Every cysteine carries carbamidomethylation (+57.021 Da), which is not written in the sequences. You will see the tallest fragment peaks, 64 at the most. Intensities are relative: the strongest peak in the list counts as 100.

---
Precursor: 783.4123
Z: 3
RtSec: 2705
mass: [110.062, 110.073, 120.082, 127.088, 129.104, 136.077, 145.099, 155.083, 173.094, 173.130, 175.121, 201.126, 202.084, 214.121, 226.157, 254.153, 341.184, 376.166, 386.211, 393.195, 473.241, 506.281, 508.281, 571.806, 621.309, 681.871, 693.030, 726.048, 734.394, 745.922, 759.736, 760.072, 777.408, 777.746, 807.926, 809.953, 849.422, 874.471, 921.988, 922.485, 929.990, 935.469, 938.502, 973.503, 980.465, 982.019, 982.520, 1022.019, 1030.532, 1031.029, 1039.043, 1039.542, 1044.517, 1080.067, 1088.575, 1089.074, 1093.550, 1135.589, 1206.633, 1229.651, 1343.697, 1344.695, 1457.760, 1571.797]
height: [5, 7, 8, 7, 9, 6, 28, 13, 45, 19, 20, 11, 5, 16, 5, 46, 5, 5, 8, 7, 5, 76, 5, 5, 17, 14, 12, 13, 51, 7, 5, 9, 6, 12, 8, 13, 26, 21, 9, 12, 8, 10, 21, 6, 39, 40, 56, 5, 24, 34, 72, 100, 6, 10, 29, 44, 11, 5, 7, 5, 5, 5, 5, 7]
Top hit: ATVNSQEQKRLLMDLDISMR (0.99)
Modified residues: none; Elemental formula: C97H170N30O33S2; Monoisotopic mass: 2347.1988 Da; Precursor mass error: +6.9 ppm; Matched intensity: 91%; Bonds covered: 18 of 19; Species: Homo sapiens; Precursor neutral mass: 2347.215 Da; Order not shown by the fragments: S18-M19
Annotation:
175.12	y(1)
393.20	y(3)
506.28	y(4)
621.31	y(5)
734.39	y(6)
849.42	y(7)
980.47	y(8)
1093.55	y(9)
1206.63	y(10)
681.87	y(11)^2+
745.92	y(12)^2+
809.95	y(13)^2+
874.47	y(14)^2+
938.50	y(15)^2+
982.02	y(16)^2+
1039.04	y(17)^2+
693.03	y(17)^3+
1088.58	y(18)^2+
726.05	y(18)^3+
759.74	y(19)^3+
173.09	b(2)
386.21	b(4)
473.24	b(5)
571.81	b(10)^2+
807.93	b(14)^2+
921.99	b(16)^2+
376.17	y(3)-NH3
929.99	y(15)-NH3^2+
973.50	y(16)-NH3^2+
1030.53	y(17)-NH3^2+
1080.07	y(18)-NH3^2+
155.08	b(2)-H2O
254.15	b(3)-H2O
145.10	a(2)
777.41	precursor-H2O^3+
777.75	precursor-NH3^3+
173.13	int(TV-CO)
201.13	int(TV)
202.08	int(NS)
214.12	int(VN)
760.07	y(19)^3+ M+1
922.49	b(16)^2+ M+1
982.52	y(16)^2+ M+1
1031.03	y(17)-NH3^2+ M+1
1039.54	y(17)^2+ M+1
1089.07	y(18)^2+ M+1

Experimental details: Sample organism: Homo sapiens. The peptides result from digestion with trypsin. Fragmentation mode: HCD.